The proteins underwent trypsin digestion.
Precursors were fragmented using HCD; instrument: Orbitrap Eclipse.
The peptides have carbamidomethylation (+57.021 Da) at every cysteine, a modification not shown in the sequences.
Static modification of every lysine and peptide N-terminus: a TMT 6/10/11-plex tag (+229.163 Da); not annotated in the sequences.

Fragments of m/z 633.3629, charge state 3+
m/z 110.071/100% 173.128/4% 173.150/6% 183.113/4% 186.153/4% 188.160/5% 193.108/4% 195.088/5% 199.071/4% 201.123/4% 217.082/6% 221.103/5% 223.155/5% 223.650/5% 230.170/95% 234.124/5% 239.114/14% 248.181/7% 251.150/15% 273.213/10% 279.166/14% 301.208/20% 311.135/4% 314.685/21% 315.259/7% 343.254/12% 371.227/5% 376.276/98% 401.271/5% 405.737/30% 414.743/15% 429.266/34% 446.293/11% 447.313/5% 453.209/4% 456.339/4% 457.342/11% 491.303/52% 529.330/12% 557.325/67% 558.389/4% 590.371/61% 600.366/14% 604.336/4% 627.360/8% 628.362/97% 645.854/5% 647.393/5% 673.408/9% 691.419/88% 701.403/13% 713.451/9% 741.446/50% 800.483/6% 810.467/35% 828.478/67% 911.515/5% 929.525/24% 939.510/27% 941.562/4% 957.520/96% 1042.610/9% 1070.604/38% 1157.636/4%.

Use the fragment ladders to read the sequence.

Converting the precursor at m/z 633.3629 (3+) to neutral mass gives 1897.067 Da.

The y-ion series, read from the C-terminus, with a start of 19.018 (water plus a proton):
y1 376.276: +357.258 = K(+229.16)
y2 491.303: +115.027 = D
y3 590.371: +99.068 = V
y4 691.419: +101.048 = T
y6 941.562: +250.143 = a gap, perhaps H + L/I
y8 1157.636: +216.074 = a gap, perhaps D + T, or E + S
MH+ minus the last y ion: 740.44 = a gap of unknown composition

b series, read from the N-terminus, beginning at a proton (1.007):
b1 301.208: +300.201 = A with the terminal +229.16
b2 429.266: +128.058 = Q
b3 557.325: +128.059 = Q
b4 628.362: +71.037 = A
b5 741.446: +113.084 = L/I
b6 828.478: +87.032 = S
b7 957.520: +129.042 = E
b8 1070.604: +113.084 = L/I

The complement of y 691.419 lies 137.06 from b 1070.604: H

So the match is AQQALSELHTVDK, and its mass works out to 1897.067 Da. Telling L from I takes more than these masses.

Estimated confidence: almost certain, 99%
Ions assigned:
376.276: y1
491.303: y2
590.371: y3
691.419: y4
414.743: y5(2+)
941.562: y6
1157.636: y8
301.208: b1
429.266: b2
557.325: b3
628.362: b4
741.446: b5
828.478: b6
957.520: b7
1070.604: b8
604.336: b9(2+)
673.408: y4-18
405.737: y5-18(2+)
810.467: b6-18
939.510: b7-18
645.854: b10-18(2+)
273.213: a1
401.271: a2
529.330: a3
600.366: a4
713.451: a5
800.483: a6
929.525: a7
1042.610: a8
627.360: parent-18(3+)
173.128: internal LS-28
183.113: internal LS-18
199.071: internal SE-18
201.123: internal LS
217.082: internal SE
221.103: internal HT-18
223.155: internal LH-28
239.114: internal HT
251.150: internal LH
453.209: internal HTVD
110.071: imm. H
230.170: whole tag